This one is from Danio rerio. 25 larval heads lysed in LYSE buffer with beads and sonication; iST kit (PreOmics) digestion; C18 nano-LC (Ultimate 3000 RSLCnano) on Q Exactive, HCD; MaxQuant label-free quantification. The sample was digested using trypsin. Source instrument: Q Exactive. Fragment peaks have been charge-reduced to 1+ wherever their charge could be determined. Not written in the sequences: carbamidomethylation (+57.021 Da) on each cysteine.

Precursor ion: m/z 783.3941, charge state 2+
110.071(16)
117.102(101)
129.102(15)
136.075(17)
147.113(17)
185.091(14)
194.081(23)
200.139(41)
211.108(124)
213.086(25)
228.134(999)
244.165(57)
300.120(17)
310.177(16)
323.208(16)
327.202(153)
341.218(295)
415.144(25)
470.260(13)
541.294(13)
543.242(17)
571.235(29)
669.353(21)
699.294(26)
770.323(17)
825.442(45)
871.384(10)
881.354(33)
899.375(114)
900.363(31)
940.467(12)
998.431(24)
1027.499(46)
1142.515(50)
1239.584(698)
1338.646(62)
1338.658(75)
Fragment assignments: 147.11 [y_1] | 244.17 [y_2] | 341.22 [y_3] | 470.26 [y_4] | 541.29 [y_5] | 669.35 [y_6] | 825.44 [y_8] | 940.47 [y_9] | 1027.50 [y_10] | 1142.52 [y_11] | 1239.58 [y_12] | 1338.66 [y_13] | 228.13 [b_2] | 327.20 [b_3] | 129.10 [y_1-H2O] | 323.21 [y_3-H2O] | 211.11 [b_2-NH3] | 310.18 [b_3-NH3] | 200.14 [a_2] | 185.09 [int PD-CO] | 213.09 [int PD] | 300.12 [int PDS] | 415.14 [int PDSD] | 571.24 [int PDSDGV]
Best hit: VQVPDSDGVQAEPPK 99%
Mods: none; Elemental formula: C67H108N18O25; Theoretical neutral mass: 1564.7733 Da; Explained intensity: 85%; Observed mass: 1564.774 Da; Stretches of unproven order: V1-Q2, G8-V9